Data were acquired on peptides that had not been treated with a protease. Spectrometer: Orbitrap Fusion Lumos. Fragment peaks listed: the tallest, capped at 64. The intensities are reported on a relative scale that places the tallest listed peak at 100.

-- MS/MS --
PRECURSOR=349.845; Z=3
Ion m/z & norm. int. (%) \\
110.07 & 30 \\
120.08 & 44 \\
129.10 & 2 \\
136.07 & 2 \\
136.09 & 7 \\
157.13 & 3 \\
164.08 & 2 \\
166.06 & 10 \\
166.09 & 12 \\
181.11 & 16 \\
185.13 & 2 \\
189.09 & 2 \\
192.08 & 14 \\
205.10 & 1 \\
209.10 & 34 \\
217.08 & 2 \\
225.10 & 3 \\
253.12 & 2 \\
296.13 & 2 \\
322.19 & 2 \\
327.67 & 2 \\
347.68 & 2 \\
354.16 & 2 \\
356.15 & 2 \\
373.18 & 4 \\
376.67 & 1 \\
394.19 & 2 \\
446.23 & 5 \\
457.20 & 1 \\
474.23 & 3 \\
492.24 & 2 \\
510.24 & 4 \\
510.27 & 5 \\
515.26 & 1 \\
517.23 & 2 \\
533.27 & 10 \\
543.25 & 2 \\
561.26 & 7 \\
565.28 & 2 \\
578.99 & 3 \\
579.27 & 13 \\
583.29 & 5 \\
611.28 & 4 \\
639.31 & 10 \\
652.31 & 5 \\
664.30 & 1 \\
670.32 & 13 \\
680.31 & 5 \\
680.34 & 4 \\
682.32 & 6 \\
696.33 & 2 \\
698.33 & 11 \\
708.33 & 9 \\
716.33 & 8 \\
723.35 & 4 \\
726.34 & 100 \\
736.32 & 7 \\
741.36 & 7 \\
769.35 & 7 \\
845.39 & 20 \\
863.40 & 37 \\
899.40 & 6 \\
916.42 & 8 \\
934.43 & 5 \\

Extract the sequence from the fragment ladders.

Precursor (3+) at m/z 349.845: neutral mass 1046.513 Da.

y series read C-terminus first; origin at water plus a proton (19.018):
y1 166.09: +147.07 = F
y2 253.12: +87.03 = S
y3 354.16: +101.04 = T
y4 510.27: +156.11 = R
y5 639.31: +129.04 = E
y6 726.34: +87.03 = S
y7 863.40: +137.06 = H
y8 934.43: +71.03 = A
Gap between the last y ion and the whole peptide (MH+): 113.09 = L/I

The b ladder begins at 1.007 (a proton) and is read from the N-terminus:
b2 185.13: +184.12 = a gap that could be A + L/I
b3 322.19: +137.06 = H

LAHSERTSF is the matched peptide, and its calculated mass is 1046.515 Da. The steps do not tell L from I, so the letters chosen there are not shown by the ladders.

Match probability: 0.99
Fragment ions: 166.09 -> y1 +F | 253.12 -> y2 +S | 354.16 -> y3 +T | 510.27 -> y4 +R | 639.31 -> y5 +E | 726.34 -> y6 +S | 863.40 -> y7 +H | 934.43 -> y8 +A | 185.13 -> b2 +LA | 322.19 -> b3 +H | 347.68 -> b6++ +SER | 708.33 -> y6-H2O | 845.39 -> y7-H2O | 916.42 -> y8-H2O | 157.13 -> a2 | 181.11 -> internal AH-CO | 189.09 -> internal TS | 209.10 -> internal AH | 217.08 -> internal SE | 225.10 -> internal HS | 296.13 -> internal AHS | 373.18 -> internal SER | 474.23 -> internal SERT | 510.24 -> internal HSER | 110.07 -> Imm-H | 120.08 -> Imm-F